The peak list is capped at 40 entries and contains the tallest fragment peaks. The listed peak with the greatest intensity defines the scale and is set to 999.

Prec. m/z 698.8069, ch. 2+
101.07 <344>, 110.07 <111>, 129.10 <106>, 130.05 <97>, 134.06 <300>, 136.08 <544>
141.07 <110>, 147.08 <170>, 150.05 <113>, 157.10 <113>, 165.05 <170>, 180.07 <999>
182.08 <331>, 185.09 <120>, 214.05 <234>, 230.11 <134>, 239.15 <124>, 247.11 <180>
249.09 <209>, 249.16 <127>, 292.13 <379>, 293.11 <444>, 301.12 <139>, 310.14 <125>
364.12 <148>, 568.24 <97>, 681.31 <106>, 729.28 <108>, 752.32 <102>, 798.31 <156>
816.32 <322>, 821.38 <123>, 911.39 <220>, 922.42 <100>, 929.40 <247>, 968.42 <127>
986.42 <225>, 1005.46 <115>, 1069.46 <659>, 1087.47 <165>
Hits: {"TM(+15.99)DLDHSIGTQY": 0.99}
Mods: oxidation on M2; Explained intensity: 61%; Backbone bonds with an ion: 8 of 11; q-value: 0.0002; From protein: TOX high mobility group box family member 4 (TOX4, O94842); Protein positions: 105-116; Residues whose order the peaks leave open: T1-M2, L4-H6
Identified fragments:
101.07 <344> imm(Q), 110.07 <111> imm(H), 129.10 <106> ?, 130.05 <97> ?, 134.06 <300> ?, 136.08 <544> imm(Y)
141.07 <110> ?, 147.08 <170> ?, 150.05 <113> ?, 157.10 <113> ?, 165.05 <170> ?, 180.07 <999> ?
182.08 <331> y1, 185.09 <120> b2-CH4SO, 214.05 <234> ?, 230.11 <134> internal TQ, 239.15 <124> ?, 247.11 <180> ?
249.09 <209> b2, 249.16 <127> ?, 292.13 <379> y2-H2O, 293.11 <444> y2-NH3, 301.12 <139> ?, 310.14 <125> y2
364.12 <148> b3, 568.24 <97> ?, 681.31 <106> ?, 729.28 <108> b6, 752.32 <102> b7-CH4SO, 798.31 <156> b7-H2O
816.32 <322> b7, 821.38 <123> ?, 911.39 <220> b8-H2O, 922.42 <100> b9-CH4SO, 929.40 <247> b8, 968.42 <127> b9-H2O
986.42 <225> b9, 1005.46 <115> ?, 1069.46 <659> b10-H2O, 1087.47 <165> b10

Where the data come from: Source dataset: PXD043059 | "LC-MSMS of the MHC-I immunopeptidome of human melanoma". The sample originates from Homo sapiens. Conditions of this sample: extract: MHC class I immunoprecipitated peptides. Peptides analyzed as is, no protease digest. Recorded on orbitrap.